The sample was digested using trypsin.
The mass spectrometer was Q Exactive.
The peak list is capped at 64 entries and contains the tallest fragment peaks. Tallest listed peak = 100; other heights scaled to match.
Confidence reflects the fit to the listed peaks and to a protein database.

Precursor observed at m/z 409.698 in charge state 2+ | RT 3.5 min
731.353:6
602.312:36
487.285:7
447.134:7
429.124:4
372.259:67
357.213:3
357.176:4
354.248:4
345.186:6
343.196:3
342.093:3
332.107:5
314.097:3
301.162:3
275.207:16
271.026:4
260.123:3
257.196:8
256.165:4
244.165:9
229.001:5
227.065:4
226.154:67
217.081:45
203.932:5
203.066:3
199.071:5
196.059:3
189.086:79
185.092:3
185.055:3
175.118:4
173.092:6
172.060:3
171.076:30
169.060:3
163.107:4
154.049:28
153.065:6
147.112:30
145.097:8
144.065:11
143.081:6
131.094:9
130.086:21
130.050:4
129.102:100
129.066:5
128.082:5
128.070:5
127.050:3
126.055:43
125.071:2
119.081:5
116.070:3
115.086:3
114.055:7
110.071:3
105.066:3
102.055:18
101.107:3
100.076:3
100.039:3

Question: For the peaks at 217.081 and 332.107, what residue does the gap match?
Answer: Observed difference: 115.026. Matching residue: aspartate (D). Residue mass: 115.027.

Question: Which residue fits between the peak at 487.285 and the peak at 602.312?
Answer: That is a gap of 115.027, so it matches aspartate (D) (residue mass 115.027).

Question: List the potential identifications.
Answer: SEDDPKK
ID confidence: confident, 99%

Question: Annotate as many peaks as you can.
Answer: imm(K) at 101.107; imm(E) at 102.055; y1-H2O at 129.102; y1-NH3 at 130.086; y1 at 147.112; a2 at 189.086; b2-H2O at 199.071; b2 at 217.081; PK internal at 226.154; y2-H2O at 257.196; y2 at 275.207; b3-H2O at 314.097; b3 at 332.107; y3-H2O at 354.248; y6-H2O^2+ at 357.176; y3 at 372.259; b4-H2O at 429.124; b4 at 447.134; y4 at 487.285; y5 at 602.312; y6 at 731.353